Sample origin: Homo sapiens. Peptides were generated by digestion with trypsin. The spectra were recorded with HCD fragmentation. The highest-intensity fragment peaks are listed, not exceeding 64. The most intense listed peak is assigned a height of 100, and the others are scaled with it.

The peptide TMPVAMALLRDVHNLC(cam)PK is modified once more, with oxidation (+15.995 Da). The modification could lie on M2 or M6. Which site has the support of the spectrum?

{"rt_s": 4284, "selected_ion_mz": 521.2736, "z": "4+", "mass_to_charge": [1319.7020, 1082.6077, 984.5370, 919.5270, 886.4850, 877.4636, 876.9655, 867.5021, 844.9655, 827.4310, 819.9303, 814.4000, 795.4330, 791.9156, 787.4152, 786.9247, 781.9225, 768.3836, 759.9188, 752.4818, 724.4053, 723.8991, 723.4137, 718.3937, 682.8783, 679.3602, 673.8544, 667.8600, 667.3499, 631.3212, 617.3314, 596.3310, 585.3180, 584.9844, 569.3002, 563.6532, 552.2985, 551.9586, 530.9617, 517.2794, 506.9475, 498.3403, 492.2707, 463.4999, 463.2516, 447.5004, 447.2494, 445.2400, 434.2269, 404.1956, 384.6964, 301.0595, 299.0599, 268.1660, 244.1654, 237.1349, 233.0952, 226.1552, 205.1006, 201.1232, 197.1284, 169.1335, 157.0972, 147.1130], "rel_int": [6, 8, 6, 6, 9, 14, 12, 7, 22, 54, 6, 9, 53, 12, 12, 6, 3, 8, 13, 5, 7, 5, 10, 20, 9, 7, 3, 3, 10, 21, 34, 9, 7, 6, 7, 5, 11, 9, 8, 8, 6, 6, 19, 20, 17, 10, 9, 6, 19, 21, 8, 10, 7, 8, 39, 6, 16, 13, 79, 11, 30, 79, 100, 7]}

The modification is placed on M6, which gives TMPVAM(ox)ALLRDVHNLC(cam)PK. Judged by b2 at 233.0952, y13++ at 791.9156 and y14++ at 827.4310, the fit is to M6 and not to M2.

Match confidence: 99%
Peak labels:
ion	m/z
y1	147.1130
a2	205.1006
y2-H2O	226.1552
b2	233.0952
y2	244.1654
int. PVA	268.1660
y6++	384.6964
y3	404.1956
y7++	434.2269
y16++++	463.2516
y16++++ 13C	463.4999
y4	517.2794
y14+++	551.9586
y15+++	584.9844
y15+++ 13C	585.3180
y16+++	617.3314
y5	631.3212
y11++	682.8783
y12++	718.3937
y13-CH4SO++	759.9188
y6	768.3836
y13++	791.9156
y14-CH4SO++	795.4330
y14++	827.4310
y15-CH4SO++	844.9655
y15++	876.9655
y15++ 13C	877.4636